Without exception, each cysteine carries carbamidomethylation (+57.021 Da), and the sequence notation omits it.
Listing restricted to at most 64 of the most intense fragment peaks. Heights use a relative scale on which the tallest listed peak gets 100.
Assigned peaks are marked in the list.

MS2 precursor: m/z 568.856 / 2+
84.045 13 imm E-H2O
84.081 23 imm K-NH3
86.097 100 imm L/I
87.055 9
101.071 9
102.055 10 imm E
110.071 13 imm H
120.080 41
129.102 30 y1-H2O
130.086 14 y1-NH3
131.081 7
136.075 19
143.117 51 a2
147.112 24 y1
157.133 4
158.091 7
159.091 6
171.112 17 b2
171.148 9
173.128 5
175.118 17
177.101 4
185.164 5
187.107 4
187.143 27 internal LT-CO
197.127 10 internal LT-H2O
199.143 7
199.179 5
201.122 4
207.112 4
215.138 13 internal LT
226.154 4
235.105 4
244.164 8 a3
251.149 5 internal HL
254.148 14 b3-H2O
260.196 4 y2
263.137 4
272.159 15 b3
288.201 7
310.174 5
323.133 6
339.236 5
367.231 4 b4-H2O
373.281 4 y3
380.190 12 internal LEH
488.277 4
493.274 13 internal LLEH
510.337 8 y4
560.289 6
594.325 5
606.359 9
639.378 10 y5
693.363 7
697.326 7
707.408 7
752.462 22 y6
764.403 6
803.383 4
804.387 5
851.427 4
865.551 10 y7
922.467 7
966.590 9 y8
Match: GLTLLEHLIK
Conf.: 0.99
PTMs: none | Formula: C53H93N13O14 | Monoisotopic mass: 1135.6965 Da | Share of listed intensity explained: 64% | Backbone bonds with an ion: 8 of 9 | Protein's organism: Phaeodactylum tricornutum | Observed mass: 1135.697 Da | Order not fixed by the main ion series: G1-L2

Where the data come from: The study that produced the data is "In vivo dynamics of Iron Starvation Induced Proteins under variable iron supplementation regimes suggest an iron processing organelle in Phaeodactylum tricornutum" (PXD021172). Source organism: Phaeodactylum tricornutum. The sample: material: cells. The sample was digested using trypsin. Acquisition was done on Q Exactive Plus.